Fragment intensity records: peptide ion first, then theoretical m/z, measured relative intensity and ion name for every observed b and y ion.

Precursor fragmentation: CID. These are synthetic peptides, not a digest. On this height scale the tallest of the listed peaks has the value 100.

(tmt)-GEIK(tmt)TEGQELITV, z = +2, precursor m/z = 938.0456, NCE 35
[416.234:1] b2
[558.837:5] b6²⁺
[587.348:2] b7²⁺
[651.377:8] b8²⁺
[702.403:1] y6
[715.898:49] b9²⁺
[759.425:1] y7
[772.440:100] b10²⁺
[828.982:98] b11²⁺
[879.506:32] b12²⁺
[886.576:2] b4
[888.467:6] y8
[1116.667:4] b6
[1173.688:1] b7
[1301.747:1] b8
[1430.789:1] b9
[1543.873:1] b10

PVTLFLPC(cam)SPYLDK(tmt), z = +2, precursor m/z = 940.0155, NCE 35
[298.176:1] b3
[376.276:9] y1
[411.260:3] b4
[491.303:2] y2
[558.329:11] b5
[604.387:3] y3
[661.355:3] y9²⁺
[671.413:22] b6
[734.889:1] y10²⁺
[767.450:2] y4
[768.465:2] b7
[791.431:2] y11²⁺
[841.955:2] y12²⁺
[864.503:10] y5
[891.489:1] y13²⁺
[951.535:3] y6
[1015.528:3] b9
[1111.566:3] y7
[1112.581:2] b10
[1208.618:100] y8
[1321.702:12] y9
[1388.728:2] b12
[1468.771:4] y10
[1503.755:2] b13

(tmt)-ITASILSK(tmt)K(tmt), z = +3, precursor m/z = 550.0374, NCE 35
[188.642:4] y1²⁺
[343.254:31] b1
[367.270:8] y2²⁺
[376.276:28] y1
[410.786:27] y3²⁺
[444.302:13] b2
[467.328:34] y4²⁺
[515.339:12] b3
[523.871:13] y5²⁺
[567.387:30] y6²⁺
[602.371:38] b4
[636.918:13] b8²⁺
[653.429:100] y8²⁺
[715.455:16] b5
[733.534:5] y2
[820.566:16] y3
[828.539:10] b6
[915.571:4] b7
[933.650:10] y4
[1046.734:2] y5
[1133.766:3] y6

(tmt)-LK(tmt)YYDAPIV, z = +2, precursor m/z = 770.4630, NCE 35
[328.223:2] y3
[343.254:6] b1
[399.260:2] y4
[514.287:7] y5
[571.337:100] b5²⁺
[599.339:3] y8²⁺
[606.855:37] b6²⁺
[655.381:44] b7²⁺
[677.350:3] y6
[700.512:4] b2
[711.924:85] b8²⁺
[863.576:3] b3
[1026.639:3] b4
[1141.666:13] b5
[1197.672:5] y8
[1212.703:17] b6
[1309.756:3] b7
[1422.840:1] b8

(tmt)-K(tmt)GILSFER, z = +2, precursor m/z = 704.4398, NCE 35
[304.162:4] y2
[435.812:14] b4²⁺
[451.230:6] y3
[479.328:17] b5²⁺
[538.262:17] y4
[552.863:22] b6²⁺
[587.428:28] b1
[617.384:73] b7²⁺
[644.450:9] b2
[651.346:24] y5
[757.534:15] b3
[764.430:4] y6
[821.452:40] y7
[870.618:19] b4
[957.650:9] b5
[1104.718:9] b6
[1233.761:100] b7

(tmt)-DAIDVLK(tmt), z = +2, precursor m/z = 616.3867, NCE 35
[345.197:25] b1
[376.276:25] y1
[416.234:20] b2
[444.292:1] y6²⁺
[489.360:19] y2
[529.318:22] b3
[588.428:100] y3
[644.345:80] b4
[703.455:29] y4
[743.414:17] b5
[816.539:15] y5
[856.498:15] b6
[887.576:24] y6

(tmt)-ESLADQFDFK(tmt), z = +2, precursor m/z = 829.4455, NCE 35
[359.213:13] b1
[376.276:11] y1
[446.245:14] b2
[523.344:100] y2
[559.329:16] b3
[630.366:16] b4
[638.371:11] y3
[745.393:99] b5
[785.440:12] y4
[873.452:14] b6
[913.498:52] y5
[1020.520:8] b7
[1028.525:17] y6
[1099.562:18] y7
[1135.547:82] b8
[1212.646:6] y8
[1282.615:7] b9
[1299.678:14] y9

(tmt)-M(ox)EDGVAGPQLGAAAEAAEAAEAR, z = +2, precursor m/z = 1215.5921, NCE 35
[517.273:8] y5
[621.275:33] b3
[777.365:17] b5
[788.390:17] y8
[848.402:17] b6
[905.424:8] b7
[917.432:8] y9
[988.469:8] y10
[1059.506:17] y11
[1130.535:17] b9
[1187.565:33] y13
[1300.641:17] b11
[1525.760:33] y16
[1582.782:50] y17
[1653.819:42] y18
[1809.909:100] y20

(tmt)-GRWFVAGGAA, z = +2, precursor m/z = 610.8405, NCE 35
[275.135:2] y4
[287.192:1] b1
[346.172:3] y5
[438.258:18] b5²⁺
[443.293:6] b2
[445.241:2] y6
[467.748:2] y9²⁺
[473.777:23] b6²⁺
[502.287:17] b7²⁺
[530.798:47] b8²⁺
[566.317:100] b9²⁺
[592.309:3] y7
[629.372:3] b3
[776.440:5] b4
[778.388:3] y8
[875.509:10] b5
[934.489:2] y9
[946.546:10] b6
[1003.568:5] b7
[1060.589:6] b8

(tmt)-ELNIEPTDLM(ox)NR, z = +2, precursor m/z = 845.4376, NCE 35
[359.213:20] b1
[472.297:10] b2
[549.281:60] y4
[586.340:30] b3
[699.424:30] b4
[828.466:80] b5
[862.409:40] y7
[991.451:20] y8
[1141.594:100] b8
[1218.578:10] y10
[1331.662:10] y11

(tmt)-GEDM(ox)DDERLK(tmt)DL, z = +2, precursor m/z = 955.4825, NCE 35
[416.234:3] b2
[501.811:2] y6²⁺
[531.261:21] b3
[559.324:2] y7²⁺
[604.387:1] y3
[690.356:7] y9²⁺
[717.471:3] y4
[747.869:3] y10²⁺
[793.324:10] b5
[832.422:4] b10²⁺
[873.572:8] y5
[889.935:100] b11²⁺
[908.350:18] b6
[1002.615:34] y6
[1037.393:3] b7
[1117.641:18] y7
[1232.668:1] y8
[1379.704:7] y9
[1494.731:1] y10

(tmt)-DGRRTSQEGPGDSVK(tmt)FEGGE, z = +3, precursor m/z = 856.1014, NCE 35
[345.197:8] b1
[357.714:3] b4²⁺
[391.146:1] y4
[408.238:4] b5²⁺
[515.783:2] b7²⁺
[541.290:1] y8²⁺
[558.320:3] b3
[580.305:18] b8²⁺
[608.815:4] b9²⁺
[657.342:1] b10²⁺
[675.841:4] y11²⁺
[685.852:8] b11²⁺
[704.351:3] y12²⁺
[714.421:5] b4
[743.366:100] b12²⁺
[768.873:36] y13²⁺
[786.882:6] b13²⁺
[815.469:5] b5
[832.902:3] y14²⁺
[836.416:33] b14²⁺
[895.472:4] y6
[926.942:2] y16²⁺
[994.541:3] y7
[1004.992:3] y17²⁺
[1081.573:90] y8
[1083.043:39] y18²⁺
[1088.579:6] b16²⁺
[1111.554:21] y19²⁺
[1181.611:1] b18²⁺
[1196.600:20] y9
[1350.674:2] y11
[1407.695:17] y12